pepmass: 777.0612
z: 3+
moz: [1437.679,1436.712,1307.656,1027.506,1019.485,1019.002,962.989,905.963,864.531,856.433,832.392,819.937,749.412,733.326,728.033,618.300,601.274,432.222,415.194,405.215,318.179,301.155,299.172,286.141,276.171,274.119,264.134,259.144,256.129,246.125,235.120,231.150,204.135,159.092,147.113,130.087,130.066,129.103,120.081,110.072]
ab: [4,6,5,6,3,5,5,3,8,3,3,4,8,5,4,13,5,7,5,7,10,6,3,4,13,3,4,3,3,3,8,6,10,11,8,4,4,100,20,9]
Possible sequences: {"FKENGDNLNRPIVVDWNNGK": "very high, 99%"}
Intensity explained: 75%
Bond coverage: 11 of 19
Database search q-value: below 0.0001
Protein match: DUF1687-domain-containing protein (NCU02595, Q7SG25)
Residues: 95-114
Observed mass: 2328.162 Da
Residues whose order the peaks leave open: F1-K2, G5-D6, N7-V13
Identified fragments:
* 120.081 = immonium F
* 129.103 = y_1-H2O
* 130.087 = y_1-NH3
* 147.113 = y_1
* 159.092 = immonium W
* 204.135 = y_2
* 259.144 = b_2-NH3
* 276.171 = b_2
* 301.155 = y_3-NH3
* 318.179 = y_3
* 405.215 = b_3
* 415.194 = y_4-NH3
* 432.222 = y_4
* 601.274 = y_5-NH3
* 618.300 = y_5
* 733.326 = y_6
* 819.937 = y_14²⁺
* 832.392 = y_7
* 856.433 = b_15²⁺
* 905.963 = y_16²⁺
* 962.989 = y_17²⁺
* 1019.002 = y_18-NH3²⁺
* 1027.506 = y_18²⁺

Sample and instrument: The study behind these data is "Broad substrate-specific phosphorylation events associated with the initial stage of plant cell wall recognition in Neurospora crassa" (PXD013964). Taxonomy: Neurospora crassa. Recorded for this sample: strain: FGSC 2489; genotype: wild type; medium: Vogel's salts, pre-grown on 2% sucrose; treatment: D-xylose; dose: 2 mM; time: 2 minute. Proteins were subjected to digestion with trypsin. The measurements were made on Q Exactive.